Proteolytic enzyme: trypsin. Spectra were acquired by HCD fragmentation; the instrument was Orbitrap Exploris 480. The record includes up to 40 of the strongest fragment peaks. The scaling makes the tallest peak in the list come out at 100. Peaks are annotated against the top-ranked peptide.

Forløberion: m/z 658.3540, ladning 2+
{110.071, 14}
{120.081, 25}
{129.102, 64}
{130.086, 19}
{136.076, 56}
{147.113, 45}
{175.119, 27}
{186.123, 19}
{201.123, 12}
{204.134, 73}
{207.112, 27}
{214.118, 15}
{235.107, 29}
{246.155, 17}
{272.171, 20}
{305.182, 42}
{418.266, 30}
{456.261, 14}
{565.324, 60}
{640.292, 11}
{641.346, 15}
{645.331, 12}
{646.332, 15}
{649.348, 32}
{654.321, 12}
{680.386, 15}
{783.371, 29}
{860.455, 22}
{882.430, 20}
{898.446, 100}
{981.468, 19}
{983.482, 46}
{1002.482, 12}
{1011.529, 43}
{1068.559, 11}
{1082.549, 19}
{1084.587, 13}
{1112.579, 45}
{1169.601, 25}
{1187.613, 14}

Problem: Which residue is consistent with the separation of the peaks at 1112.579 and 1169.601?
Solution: Subtraction gives 57.022, which matches the residue mass of glycine (G) (57.021).

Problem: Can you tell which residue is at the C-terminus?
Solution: Lysine, K.

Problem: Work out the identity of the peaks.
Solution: y1 = 147.113; y2 = 204.134; y3 = 305.182; y4 = 418.266; y8 = 860.455; y10++ = 565.324; b4 = 456.261; b8 = 898.446; b9 = 1011.529; b10 = 1112.579; b11 = 1169.601; y1-H2O = 129.102; y1-NH3 = 130.086; y2-H2O = 186.123; a10 = 1084.587; p-H2O++ = 649.348

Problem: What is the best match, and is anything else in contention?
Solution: GELRPMVDLTGK, probability 0.99
Further peaks fit a co-eluting peptide: SFVTVEYQSTR (2+, m/z 658.83): y1 = 175.119; b2 = 235.107; y5 = 654.321; y7 = 882.430; y8 = 983.482; y9 = 1082.549